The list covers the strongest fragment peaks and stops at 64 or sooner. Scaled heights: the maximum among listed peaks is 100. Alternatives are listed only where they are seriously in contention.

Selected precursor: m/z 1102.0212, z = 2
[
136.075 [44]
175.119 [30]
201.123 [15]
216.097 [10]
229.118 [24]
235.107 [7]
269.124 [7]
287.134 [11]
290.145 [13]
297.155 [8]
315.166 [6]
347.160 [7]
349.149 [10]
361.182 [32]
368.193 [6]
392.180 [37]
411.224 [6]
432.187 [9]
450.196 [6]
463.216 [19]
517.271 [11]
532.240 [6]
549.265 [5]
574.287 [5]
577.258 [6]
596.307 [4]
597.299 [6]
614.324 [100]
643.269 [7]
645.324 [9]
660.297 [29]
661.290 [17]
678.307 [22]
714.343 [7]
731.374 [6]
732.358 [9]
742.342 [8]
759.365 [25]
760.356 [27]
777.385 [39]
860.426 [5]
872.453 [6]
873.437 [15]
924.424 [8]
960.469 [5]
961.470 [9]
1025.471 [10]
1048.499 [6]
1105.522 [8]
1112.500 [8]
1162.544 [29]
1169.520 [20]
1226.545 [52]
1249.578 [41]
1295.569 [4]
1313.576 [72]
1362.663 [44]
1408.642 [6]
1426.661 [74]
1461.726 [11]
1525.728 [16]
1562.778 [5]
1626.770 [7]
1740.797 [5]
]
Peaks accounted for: no assignments
Sequence: no reliable match

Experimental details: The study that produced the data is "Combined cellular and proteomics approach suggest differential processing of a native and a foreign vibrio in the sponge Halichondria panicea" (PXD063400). The sample: organism: Halichondria panicea; material: dissociated sponge cells. Peptides were generated by digestion with trypsin. Fragmentation was carried out by HCD, with Q Exactive Plus as the instrument.